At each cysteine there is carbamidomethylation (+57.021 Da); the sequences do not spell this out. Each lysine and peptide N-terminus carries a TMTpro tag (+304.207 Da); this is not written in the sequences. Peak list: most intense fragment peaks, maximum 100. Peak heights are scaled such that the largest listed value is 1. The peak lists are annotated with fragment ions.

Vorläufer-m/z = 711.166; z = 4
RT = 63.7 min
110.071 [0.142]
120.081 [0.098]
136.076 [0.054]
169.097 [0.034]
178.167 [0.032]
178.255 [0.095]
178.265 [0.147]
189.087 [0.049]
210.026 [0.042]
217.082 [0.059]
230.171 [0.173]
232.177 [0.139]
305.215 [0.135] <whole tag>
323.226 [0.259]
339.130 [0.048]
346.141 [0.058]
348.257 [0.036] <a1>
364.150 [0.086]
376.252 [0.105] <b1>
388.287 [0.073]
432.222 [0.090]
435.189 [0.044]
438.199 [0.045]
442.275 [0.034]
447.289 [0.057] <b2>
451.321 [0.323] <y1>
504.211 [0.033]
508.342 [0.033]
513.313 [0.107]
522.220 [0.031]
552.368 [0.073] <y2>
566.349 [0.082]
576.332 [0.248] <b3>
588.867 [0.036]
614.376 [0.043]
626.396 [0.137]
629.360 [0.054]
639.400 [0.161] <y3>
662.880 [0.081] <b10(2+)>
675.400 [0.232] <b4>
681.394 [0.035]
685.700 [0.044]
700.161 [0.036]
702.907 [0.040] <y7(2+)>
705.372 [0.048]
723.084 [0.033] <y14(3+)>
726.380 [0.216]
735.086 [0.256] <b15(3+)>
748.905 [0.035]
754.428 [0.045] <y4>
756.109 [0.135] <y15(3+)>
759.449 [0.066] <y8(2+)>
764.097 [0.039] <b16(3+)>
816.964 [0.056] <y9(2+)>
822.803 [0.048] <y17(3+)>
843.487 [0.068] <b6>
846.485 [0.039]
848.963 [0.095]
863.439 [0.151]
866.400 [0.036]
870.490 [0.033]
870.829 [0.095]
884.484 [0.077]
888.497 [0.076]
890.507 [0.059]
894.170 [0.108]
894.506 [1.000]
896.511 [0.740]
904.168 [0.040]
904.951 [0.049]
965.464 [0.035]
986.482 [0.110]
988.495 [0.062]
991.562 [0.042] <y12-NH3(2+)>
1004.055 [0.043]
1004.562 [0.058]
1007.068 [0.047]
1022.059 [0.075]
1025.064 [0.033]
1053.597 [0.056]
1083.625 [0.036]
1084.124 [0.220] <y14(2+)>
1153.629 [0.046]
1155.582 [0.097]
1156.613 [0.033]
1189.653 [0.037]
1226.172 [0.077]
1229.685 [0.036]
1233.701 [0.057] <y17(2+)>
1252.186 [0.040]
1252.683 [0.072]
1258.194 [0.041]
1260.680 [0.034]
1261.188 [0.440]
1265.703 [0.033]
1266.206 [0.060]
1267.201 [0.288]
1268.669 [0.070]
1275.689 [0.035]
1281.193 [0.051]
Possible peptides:
- AAEVPAPIRDLSMKDSTK - confident
PTMs: only the fixed ones
Molecular formula: C106[13C]21H216N26[15N]6O37S
Matched intensity: 26%

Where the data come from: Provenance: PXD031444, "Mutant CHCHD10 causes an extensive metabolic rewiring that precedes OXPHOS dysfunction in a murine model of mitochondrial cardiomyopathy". The analysed material came from Mus musculus. Proteolysis: trypsin. Instrument and fragmentation method: Orbitrap Fusion Lumos, HCD.